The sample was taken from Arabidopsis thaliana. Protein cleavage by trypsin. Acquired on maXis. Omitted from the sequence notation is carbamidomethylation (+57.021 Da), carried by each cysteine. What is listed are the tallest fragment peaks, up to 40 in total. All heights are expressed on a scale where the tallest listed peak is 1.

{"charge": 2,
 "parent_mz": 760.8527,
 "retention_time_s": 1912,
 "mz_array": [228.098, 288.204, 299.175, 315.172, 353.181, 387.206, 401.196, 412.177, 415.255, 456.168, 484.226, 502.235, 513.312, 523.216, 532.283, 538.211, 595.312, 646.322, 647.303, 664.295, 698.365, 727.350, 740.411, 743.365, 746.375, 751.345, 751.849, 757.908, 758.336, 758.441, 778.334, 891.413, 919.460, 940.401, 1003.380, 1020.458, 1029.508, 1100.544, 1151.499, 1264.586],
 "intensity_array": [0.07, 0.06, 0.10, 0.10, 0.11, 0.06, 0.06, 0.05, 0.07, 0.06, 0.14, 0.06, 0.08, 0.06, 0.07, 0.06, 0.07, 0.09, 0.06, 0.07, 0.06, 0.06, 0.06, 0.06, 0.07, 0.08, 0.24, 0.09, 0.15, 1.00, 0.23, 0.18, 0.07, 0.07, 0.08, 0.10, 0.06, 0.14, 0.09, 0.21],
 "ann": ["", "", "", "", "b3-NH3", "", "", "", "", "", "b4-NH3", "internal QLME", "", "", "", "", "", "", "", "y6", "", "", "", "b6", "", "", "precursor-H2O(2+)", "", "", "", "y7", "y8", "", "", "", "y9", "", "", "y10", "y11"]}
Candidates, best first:
* QQLMEINASEDSR, 0.99
Intensity explained: 33%
Backbone bonds with an ion: 6 of 12
Observed mass: 1519.691 Da